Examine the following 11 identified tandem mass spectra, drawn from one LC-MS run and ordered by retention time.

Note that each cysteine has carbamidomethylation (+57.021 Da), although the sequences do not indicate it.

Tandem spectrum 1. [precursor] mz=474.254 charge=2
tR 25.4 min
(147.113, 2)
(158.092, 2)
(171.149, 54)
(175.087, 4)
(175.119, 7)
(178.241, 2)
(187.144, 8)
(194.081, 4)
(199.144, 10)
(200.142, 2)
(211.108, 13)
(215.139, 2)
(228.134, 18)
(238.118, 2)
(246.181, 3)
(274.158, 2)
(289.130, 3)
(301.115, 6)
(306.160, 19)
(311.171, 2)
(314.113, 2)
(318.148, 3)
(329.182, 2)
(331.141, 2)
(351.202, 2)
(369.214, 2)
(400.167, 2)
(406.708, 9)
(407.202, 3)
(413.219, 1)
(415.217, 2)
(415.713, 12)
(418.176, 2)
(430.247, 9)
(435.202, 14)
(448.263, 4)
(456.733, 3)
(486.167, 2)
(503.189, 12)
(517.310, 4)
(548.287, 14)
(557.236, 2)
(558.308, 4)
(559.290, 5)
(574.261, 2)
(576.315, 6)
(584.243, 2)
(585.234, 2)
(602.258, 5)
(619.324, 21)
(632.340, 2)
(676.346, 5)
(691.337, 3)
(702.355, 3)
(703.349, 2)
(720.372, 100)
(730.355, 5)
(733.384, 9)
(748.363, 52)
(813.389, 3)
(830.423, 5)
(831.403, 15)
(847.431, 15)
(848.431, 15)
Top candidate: VQTAIEMR 0.99
Mods: none; Formula: C39H70N12O13S
Interpreted peaks: 175.119 -> y1, 306.160 -> y2, 435.202 -> y3, 548.287 -> y4, 619.324 -> y5, 720.372 -> y6, 848.431 -> y7, 228.134 -> b2, 329.182 -> b3, 158.092 -> y1-NH3, 289.130 -> y2-NH3, 418.176 -> y3-NH3, 702.355 -> y6-H2O, 703.349 -> y6-NH3, 830.423 -> y7-H2O, 831.403 -> y7-NH3, 415.713 -> y7-H2O++, 211.108 -> b2-NH3, 311.171 -> b3-H2O, 200.142 -> a2, 415.217 -> int(TAIE)

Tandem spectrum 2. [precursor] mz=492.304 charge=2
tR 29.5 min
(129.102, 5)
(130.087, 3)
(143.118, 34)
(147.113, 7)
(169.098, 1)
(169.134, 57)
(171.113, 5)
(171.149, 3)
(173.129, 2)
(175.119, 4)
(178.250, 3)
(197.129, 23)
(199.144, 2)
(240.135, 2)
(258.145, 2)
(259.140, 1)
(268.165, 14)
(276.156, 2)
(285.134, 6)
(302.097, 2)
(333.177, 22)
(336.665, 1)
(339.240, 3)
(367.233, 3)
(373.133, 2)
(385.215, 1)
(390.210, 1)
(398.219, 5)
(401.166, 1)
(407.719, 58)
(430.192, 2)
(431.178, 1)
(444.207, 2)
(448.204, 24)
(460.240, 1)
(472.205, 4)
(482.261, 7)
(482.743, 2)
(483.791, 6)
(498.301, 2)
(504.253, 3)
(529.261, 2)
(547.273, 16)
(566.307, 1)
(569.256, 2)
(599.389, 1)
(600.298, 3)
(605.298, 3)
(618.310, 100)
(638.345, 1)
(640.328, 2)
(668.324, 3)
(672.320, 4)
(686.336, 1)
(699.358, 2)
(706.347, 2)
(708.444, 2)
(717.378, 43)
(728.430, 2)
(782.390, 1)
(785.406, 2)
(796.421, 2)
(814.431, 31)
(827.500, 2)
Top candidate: RVELPLTR 0.90
Mods: none; Formula: C43H78N14O12
Interpreted peaks: 175.119 -> y1, 599.389 -> y5, 728.430 -> y6, 827.500 -> y7, 385.215 -> b3, 498.301 -> b4, 708.444 -> b6, 259.140 -> y2-NH3, 483.791 -> p-NH3++
Probably mixed in: GIPVAVDGEK (2+), giving 147.113 -> y1, 171.113 -> b2, 268.165 -> b3, 276.156 -> y2, 333.177 -> y3, 367.233 -> b4, 448.204 -> y4, 547.273 -> y5, 618.310 -> y6, 717.378 -> y7, 814.431 -> y8

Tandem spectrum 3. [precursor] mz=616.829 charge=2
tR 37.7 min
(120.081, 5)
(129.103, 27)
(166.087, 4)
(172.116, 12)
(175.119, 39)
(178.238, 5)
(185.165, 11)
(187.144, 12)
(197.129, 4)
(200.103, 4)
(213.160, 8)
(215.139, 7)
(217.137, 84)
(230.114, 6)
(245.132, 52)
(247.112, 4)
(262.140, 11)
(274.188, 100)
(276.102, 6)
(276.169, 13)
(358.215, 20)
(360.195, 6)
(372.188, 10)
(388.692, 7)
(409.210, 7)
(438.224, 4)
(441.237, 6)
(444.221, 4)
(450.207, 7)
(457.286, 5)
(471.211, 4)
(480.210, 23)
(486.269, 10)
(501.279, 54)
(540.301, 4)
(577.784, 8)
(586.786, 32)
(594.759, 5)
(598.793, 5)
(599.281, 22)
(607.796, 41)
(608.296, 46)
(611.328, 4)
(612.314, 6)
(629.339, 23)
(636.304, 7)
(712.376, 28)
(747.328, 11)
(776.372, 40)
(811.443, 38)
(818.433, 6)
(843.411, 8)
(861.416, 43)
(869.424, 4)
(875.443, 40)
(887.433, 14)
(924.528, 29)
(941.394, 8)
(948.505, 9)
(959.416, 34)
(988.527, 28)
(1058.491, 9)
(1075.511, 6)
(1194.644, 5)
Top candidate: MIIVM[Oxidation]QPGATR 0.99
Mods: oxidation on M5; Formula: C52H93N15O15S2
Interpreted peaks: 175.119 -> y1, 276.169 -> y2, 501.279 -> y5, 629.339 -> y6, 776.372 -> y7, 388.692 -> y7++, 875.443 -> y8, 438.224 -> y8++, 988.527 -> y9, 245.132 -> b2, 358.215 -> b3, 457.286 -> b4, 611.328 -> y6-H2O, 612.314 -> y6-NH3, 712.376 -> y7-CH4SO, 811.443 -> y8-CH4SO, 924.528 -> y9-CH4SO, 869.424 -> b8-NH3, 217.137 -> a2, 230.114 -> int(GAT), 360.195 -> int(IVM[Oxidation])

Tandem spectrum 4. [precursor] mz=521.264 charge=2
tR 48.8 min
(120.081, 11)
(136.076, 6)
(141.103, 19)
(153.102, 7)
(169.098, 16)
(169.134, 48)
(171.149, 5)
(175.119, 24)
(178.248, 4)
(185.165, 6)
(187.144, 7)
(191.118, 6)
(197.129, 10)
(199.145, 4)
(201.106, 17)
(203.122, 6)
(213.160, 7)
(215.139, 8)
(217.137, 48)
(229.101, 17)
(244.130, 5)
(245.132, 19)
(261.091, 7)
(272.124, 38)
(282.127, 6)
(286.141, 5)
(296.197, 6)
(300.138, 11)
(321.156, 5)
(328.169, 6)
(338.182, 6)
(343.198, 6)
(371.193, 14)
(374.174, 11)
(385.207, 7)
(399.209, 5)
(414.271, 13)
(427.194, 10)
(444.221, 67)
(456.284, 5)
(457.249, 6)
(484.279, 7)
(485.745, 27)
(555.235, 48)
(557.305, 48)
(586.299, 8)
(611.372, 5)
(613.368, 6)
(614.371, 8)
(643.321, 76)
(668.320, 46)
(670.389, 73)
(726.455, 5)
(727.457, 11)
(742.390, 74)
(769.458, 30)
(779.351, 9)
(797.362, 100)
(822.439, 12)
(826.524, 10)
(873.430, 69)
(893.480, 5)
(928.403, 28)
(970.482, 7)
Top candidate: APMVGTFYR 0.99
Mods: none; Formula: C48H72N12O12S
Interpreted peaks: 175.119 -> y1, 338.182 -> y2, 586.299 -> y4, 643.321 -> y5, 742.390 -> y6, 873.430 -> y7, 970.482 -> y8, 485.745 -> y8++, 169.098 -> b2, 300.138 -> b3, 399.209 -> b4, 321.156 -> y2-NH3, 282.127 -> b3-H2O, 141.103 -> a2, 328.169 -> int(PMV), 120.081 -> Imm-F, 136.076 -> Imm-Y
Probably mixed in: LMEIGCYR (2+), giving 245.132 -> b2, 374.174 -> b3, 555.235 -> y4, 668.320 -> y5, 797.362 -> y6, 928.403 -> y7

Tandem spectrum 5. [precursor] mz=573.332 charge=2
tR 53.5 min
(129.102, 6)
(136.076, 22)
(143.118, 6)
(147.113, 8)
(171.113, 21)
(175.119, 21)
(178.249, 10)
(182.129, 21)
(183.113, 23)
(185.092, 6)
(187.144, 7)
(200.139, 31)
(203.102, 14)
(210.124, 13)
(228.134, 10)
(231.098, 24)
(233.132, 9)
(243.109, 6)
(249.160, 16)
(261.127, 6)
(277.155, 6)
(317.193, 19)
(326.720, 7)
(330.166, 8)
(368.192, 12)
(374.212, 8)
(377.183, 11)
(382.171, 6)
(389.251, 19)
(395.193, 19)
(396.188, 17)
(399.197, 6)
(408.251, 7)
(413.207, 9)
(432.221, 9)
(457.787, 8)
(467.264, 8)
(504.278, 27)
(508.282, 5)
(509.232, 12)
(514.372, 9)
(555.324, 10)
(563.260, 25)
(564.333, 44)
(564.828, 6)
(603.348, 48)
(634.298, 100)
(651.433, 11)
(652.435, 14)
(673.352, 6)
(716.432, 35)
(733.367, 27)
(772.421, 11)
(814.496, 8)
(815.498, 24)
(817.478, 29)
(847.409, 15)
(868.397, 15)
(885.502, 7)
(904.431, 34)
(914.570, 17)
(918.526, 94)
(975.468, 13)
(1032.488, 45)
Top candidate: QVTTLVDITR 0.99
Mods: none; Formula: C49H88N14O17
Interpreted peaks: 175.119 -> y1, 389.251 -> y3, 504.278 -> y4, 603.348 -> y5, 716.432 -> y6, 817.478 -> y7, 918.526 -> y8, 228.134 -> b2, 210.124 -> b2-H2O, 413.207 -> b4-NH3, 200.139 -> a2, 330.166 -> int(DIT)

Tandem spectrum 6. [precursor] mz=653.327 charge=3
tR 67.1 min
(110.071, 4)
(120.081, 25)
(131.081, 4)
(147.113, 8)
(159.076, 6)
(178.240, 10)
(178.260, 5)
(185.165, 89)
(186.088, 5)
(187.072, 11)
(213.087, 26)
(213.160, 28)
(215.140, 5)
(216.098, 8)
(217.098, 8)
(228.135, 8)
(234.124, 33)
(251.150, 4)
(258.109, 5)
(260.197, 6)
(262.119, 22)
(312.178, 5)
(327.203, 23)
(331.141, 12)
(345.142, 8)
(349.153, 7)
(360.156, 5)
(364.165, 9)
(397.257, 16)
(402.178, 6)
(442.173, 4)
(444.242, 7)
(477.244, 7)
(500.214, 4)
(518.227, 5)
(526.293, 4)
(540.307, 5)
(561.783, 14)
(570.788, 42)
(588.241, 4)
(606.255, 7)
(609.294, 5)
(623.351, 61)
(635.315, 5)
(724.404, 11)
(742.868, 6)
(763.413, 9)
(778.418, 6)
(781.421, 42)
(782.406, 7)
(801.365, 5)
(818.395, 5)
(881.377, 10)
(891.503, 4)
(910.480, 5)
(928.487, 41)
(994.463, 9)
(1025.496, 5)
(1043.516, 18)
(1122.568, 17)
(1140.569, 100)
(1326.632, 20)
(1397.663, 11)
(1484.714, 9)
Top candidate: VINFSAGEPDFGTPEHIK 0.99
Mods: none; Formula: C89H132N22O28
Interpreted peaks: 147.113 -> y1, 260.197 -> y2, 397.257 -> y3, 526.293 -> y4, 623.351 -> y5, 312.178 -> y5++, 724.404 -> y6, 781.421 -> y7, 928.487 -> y8, 1043.516 -> y9, 1140.569 -> y10, 570.788 -> y10++, 635.315 -> y11++, 1326.632 -> y12, 1397.663 -> y13, 1484.714 -> y14, 213.160 -> b2, 327.203 -> b3, 818.395 -> b8, 763.413 -> y7-H2O, 910.480 -> y8-H2O, 1025.496 -> y9-H2O, 1122.568 -> y10-H2O, 561.783 -> y10-H2O++, 185.165 -> a2, 131.081 -> int(SA-CO), 159.076 -> int(SA), 187.072 -> int(GE), 213.087 -> int(PD), 216.098 -> int(SAG), 228.135 -> int(IN), 234.124 -> int(NF-CO), 251.150 -> int(HI), 258.109 -> int(AGE), 262.119 -> int(NF), 331.141 -> int(NFS-H2O), 345.142 -> int(SAGE), 349.153 -> int(NFS), 360.156 -> int(PDF), 477.244 -> int(PEHI), 518.227 -> int(PDFGT), 110.071 -> Imm-H, 120.081 -> Imm-F

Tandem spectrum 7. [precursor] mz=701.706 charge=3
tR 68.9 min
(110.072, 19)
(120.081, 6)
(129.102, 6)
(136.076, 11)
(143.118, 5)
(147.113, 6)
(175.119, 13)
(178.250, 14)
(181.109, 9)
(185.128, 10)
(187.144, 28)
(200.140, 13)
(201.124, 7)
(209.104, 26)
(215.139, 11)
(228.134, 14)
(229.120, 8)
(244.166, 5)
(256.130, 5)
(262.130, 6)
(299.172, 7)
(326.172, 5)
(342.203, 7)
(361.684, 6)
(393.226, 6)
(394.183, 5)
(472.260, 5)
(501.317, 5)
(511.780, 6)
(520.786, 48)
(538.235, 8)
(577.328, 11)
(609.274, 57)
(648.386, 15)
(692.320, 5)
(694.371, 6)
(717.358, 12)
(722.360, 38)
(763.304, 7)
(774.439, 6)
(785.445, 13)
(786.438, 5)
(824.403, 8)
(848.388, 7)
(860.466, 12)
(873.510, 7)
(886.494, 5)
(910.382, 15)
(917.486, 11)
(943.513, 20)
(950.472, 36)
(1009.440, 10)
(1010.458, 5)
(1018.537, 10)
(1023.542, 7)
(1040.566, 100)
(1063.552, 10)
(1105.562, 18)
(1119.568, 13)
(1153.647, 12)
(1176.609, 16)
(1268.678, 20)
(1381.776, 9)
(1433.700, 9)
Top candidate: HAANSGAIIDLPGTHFNLVR 0.99
Mods: none; Formula: C93H147N29O27
Interpreted peaks: 175.119 -> y1, 501.317 -> y4, 648.386 -> y5, 785.445 -> y6, 393.226 -> y6++, 886.494 -> y7, 943.513 -> y8, 472.260 -> y8++, 1040.566 -> y9, 520.786 -> y9++, 1153.647 -> y10, 577.328 -> y10++, 1268.678 -> y11, 209.104 -> b2, 394.183 -> b4, 538.235 -> b6, 609.274 -> b7, 722.360 -> b8, 361.684 -> b8++, 950.472 -> b10, 1063.552 -> b11, 1023.542 -> y9-NH3, 511.780 -> y9-H2O++, 774.439 -> y14-H2O++, 262.130 -> b3-H2O, 181.109 -> a2, 185.128 -> int(AI), 201.124 -> int(ID-CO), 229.120 -> int(ID), 256.130 -> int(PGT), 326.172 -> int(DLP), 342.203 -> int(IID), 110.072 -> Imm-H, 120.081 -> Imm-F
Probably mixed in: NLASTGPFGLAEAR (2+), giving 228.134 -> b2, 299.172 -> b3, 860.466 -> y8, 917.486 -> y9, 1018.537 -> y10, 1105.562 -> y11, 1176.609 -> y12

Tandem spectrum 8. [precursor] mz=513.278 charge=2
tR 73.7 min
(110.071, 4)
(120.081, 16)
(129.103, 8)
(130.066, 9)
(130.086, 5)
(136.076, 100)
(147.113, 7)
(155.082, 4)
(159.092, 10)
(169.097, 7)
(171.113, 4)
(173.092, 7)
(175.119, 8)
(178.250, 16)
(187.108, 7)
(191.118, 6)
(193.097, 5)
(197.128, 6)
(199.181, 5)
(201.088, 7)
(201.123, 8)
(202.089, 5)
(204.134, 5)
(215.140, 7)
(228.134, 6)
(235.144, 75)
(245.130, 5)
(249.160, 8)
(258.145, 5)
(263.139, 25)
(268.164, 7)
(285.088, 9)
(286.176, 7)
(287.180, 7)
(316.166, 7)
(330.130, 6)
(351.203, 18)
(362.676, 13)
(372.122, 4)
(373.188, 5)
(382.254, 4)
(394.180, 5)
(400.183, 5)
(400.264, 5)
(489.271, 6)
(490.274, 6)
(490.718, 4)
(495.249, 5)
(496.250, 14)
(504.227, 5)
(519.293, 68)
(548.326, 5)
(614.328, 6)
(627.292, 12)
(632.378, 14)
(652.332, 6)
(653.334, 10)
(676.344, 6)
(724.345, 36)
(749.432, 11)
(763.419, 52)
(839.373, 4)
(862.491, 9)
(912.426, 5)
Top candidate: YVMLPAFGK 0.99
Mods: none; Formula: C50H76N10O11S
Interpreted peaks: 147.113 -> y1, 204.134 -> y2, 351.203 -> y3, 519.293 -> y5, 632.378 -> y6, 763.419 -> y7, 862.491 -> y8, 263.139 -> b2, 394.180 -> b3, 129.103 -> y1-H2O, 130.086 -> y1-NH3, 187.108 -> y2-NH3, 245.130 -> b2-H2O, 235.144 -> a2, 169.097 -> int(PA), 316.166 -> int(PAF), 373.188 -> int(PAFG), 120.081 -> Imm-F, 136.076 -> Imm-Y

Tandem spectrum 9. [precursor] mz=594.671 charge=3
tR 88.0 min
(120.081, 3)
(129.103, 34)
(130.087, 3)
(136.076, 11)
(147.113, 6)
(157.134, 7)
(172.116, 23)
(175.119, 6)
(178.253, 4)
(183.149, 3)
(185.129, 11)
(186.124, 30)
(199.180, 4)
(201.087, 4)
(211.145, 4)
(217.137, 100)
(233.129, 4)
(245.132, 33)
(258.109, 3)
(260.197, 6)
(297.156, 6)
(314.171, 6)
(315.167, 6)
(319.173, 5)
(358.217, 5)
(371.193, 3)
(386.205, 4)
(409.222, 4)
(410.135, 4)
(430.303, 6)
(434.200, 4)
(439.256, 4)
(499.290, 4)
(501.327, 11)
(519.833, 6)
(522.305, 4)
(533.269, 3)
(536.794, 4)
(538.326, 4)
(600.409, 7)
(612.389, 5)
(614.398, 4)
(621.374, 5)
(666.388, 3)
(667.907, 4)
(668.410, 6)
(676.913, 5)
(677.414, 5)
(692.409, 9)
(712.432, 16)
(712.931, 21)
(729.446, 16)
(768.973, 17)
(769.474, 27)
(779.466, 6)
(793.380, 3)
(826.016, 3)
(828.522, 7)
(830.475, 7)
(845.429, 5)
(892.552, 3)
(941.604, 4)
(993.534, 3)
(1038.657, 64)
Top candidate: SHLALVAPYTDLAALAR 0.90
Mods: none; Formula: C81H132N22O23
Interpreted peaks: 175.119 -> y1, 614.398 -> y6, 830.475 -> y8, 993.534 -> y9, 409.222 -> b4, 522.305 -> b5, 621.374 -> b6, 692.409 -> b7, 536.794 -> y10-H2O++, 136.076 -> Imm-Y
Probably mixed in: MIIAEGKPLVEVAGLIK (3+), giving 147.113 -> y1, 245.132 -> b2, 260.197 -> y2, 358.217 -> b3, 430.303 -> y4, 600.409 -> y6, 828.522 -> y8, 941.604 -> y9, 1038.657 -> y10

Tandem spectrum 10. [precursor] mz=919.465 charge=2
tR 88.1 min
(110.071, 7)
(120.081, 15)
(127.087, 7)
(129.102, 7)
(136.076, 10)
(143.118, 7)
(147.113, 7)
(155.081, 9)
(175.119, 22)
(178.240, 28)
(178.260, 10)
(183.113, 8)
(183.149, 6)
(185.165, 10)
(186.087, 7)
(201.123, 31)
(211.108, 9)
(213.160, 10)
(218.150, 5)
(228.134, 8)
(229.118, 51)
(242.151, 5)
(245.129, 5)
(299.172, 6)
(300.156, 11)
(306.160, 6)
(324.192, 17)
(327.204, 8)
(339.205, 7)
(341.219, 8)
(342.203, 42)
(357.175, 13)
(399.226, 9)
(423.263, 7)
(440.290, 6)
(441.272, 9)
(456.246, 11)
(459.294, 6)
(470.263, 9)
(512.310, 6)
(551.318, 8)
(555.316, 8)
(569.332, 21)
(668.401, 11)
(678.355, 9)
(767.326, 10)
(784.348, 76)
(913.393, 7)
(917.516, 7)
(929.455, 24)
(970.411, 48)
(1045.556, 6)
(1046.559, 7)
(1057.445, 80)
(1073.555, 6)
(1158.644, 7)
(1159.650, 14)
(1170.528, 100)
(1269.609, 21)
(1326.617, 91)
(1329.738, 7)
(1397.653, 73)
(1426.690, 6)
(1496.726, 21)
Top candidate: EVIVAGVISGEPSMYMR 0.99
Mods: none; Formula: C80H132N20O25S2
Interpreted peaks: 175.119 -> y1, 306.160 -> y2, 784.348 -> y6, 913.393 -> y7, 970.411 -> y8, 1057.445 -> y9, 1170.528 -> y10, 1269.609 -> y11, 1326.617 -> y12, 1397.653 -> y13, 1496.726 -> y14, 229.118 -> b2, 342.203 -> b3, 441.272 -> b4, 512.310 -> b5, 569.332 -> b6, 668.401 -> b7, 767.326 -> y6-NH3, 211.108 -> b2-H2O, 324.192 -> b3-H2O, 423.263 -> b4-H2O, 551.318 -> b6-H2O, 201.123 -> a2, 185.165 -> int(VI-CO), 213.160 -> int(VI), 228.134 -> int(VAG), 327.204 -> int(VAGV), 341.219 -> int(IVAG), 136.076 -> Imm-Y

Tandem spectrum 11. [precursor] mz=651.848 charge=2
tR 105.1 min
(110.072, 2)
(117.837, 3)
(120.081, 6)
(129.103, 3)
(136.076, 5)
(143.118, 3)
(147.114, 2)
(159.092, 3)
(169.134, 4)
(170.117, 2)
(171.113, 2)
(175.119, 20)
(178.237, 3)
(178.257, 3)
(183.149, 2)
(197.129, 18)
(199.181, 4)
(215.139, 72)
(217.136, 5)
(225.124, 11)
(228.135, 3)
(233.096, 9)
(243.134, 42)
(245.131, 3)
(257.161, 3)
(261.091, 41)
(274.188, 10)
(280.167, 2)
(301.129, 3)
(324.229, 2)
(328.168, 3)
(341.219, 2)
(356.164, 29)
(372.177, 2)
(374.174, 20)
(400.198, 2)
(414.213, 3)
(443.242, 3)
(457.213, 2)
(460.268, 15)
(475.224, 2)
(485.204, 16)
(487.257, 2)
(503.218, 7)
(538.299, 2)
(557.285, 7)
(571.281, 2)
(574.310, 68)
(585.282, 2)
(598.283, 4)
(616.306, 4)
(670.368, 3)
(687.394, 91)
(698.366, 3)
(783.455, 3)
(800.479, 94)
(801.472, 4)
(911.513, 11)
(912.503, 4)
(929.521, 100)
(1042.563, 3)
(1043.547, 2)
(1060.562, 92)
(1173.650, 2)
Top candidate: ELMELINWVR 0.99
Mods: none; Formula: C59H95N15O16S
Interpreted peaks: 175.119 -> y1, 274.188 -> y2, 460.268 -> y3, 574.310 -> y4, 687.394 -> y5, 800.479 -> y6, 929.521 -> y7, 1060.562 -> y8, 1173.650 -> y9, 243.134 -> b2, 374.174 -> b3, 503.218 -> b4, 616.306 -> b5, 257.161 -> y2-NH3, 443.242 -> y3-NH3, 557.285 -> y4-NH3, 670.368 -> y5-NH3, 783.455 -> y6-NH3, 911.513 -> y7-H2O, 912.503 -> y7-NH3, 225.124 -> b2-H2O, 356.164 -> b3-H2O, 485.204 -> b4-H2O, 215.139 -> a2, 475.224 -> a4, 217.136 -> int(LM-CO), 228.135 -> int(IN), 233.096 -> int(ME-CO), 245.131 -> int(LM), 261.091 -> int(ME), 301.129 -> int(NW), 341.219 -> int(LIN), 400.198 -> int(NWV), 414.213 -> int(INW), 487.257 -> int(LMEL), 159.092 -> Imm-W

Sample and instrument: The sample comes from Moorella thermoacetica ATCC 39073. Proteins extracted with 1% SDS and 8 M urea, sonicated, trypsin digested, C18 spin column cleanup; EASY-nano-LC 1200 coupled to Orbitrap Fusion Lumos, DDA, label-free. Sample details: strain: ATCC 39073. The protease here was trypsin. Which instrument and fragmentation? Orbitrap Fusion Lumos and HCD.